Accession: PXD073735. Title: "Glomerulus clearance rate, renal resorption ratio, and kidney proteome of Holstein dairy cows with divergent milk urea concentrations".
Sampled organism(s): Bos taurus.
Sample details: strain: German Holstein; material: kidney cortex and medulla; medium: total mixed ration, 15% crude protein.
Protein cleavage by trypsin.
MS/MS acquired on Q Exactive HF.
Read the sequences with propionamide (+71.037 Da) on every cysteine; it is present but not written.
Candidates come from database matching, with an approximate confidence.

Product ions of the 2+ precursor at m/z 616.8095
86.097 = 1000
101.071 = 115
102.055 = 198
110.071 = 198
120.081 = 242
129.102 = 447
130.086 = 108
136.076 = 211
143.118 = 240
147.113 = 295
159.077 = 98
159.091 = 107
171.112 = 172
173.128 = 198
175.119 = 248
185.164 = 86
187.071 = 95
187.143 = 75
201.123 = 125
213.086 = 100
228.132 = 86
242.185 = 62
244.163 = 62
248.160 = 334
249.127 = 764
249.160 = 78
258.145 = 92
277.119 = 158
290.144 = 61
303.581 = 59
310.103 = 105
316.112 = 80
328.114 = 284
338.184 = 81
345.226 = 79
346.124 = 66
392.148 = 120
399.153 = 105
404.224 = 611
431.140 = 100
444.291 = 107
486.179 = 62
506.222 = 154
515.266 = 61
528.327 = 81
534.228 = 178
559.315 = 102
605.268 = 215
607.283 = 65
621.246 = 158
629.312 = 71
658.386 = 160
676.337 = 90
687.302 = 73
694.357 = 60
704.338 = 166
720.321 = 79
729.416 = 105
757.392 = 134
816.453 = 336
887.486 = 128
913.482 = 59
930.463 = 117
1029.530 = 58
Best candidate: [Formyl]-DTTASAVDVGLR
ID confidence: 80%
Other candidates: n/a
Measured neutral mass: 1231.604 Da
Peak identities:
86.097 = 1000 imm. L/I
101.071 = 115 ?
102.055 = 198 ?
110.071 = 198 ?
120.081 = 242 ?
129.102 = 447 ?
130.086 = 108 ?
136.076 = 211 ?
143.118 = 240 ?
147.113 = 295 ?
159.077 = 98 ?
159.091 = 107 ?
171.112 = 172 ?
173.128 = 198 ?
175.119 = 248 y1+
185.164 = 86 ?
187.071 = 95 ?
187.143 = 75 ?
201.123 = 125 ?
213.086 = 100 ?
228.132 = 86 ?
242.185 = 62 ?
244.163 = 62 ?
248.160 = 334 ?
249.127 = 764 ?
249.160 = 78 ?
258.145 = 92 int SAV
277.119 = 158 ?
290.144 = 61 ?
303.581 = 59 ?
310.103 = 105 ?
316.112 = 80 ?
328.114 = 284 b3-H2O+
338.184 = 81 ?
345.226 = 79 y3+
346.124 = 66 b3+
392.148 = 120 ?
399.153 = 105 b4-H2O+
404.224 = 611 ?
431.140 = 100 ?
444.291 = 107 y4+
486.179 = 62 b5-H2O+
506.222 = 154 ?
515.266 = 61 ?
528.327 = 81 ?
534.228 = 178 ?
559.315 = 102 y5+
605.268 = 215 ?
607.283 = 65 ?
621.246 = 158 ?
629.312 = 71 ?
658.386 = 160 y6+
676.337 = 90 ?
687.302 = 73 ?
694.357 = 60 ?
704.338 = 166 ?
720.321 = 79 ?
729.416 = 105 y7+
757.392 = 134 ?
816.453 = 336 y8+
887.486 = 128 y9+
913.482 = 59 ?
930.463 = 117 ?
1029.530 = 58 ?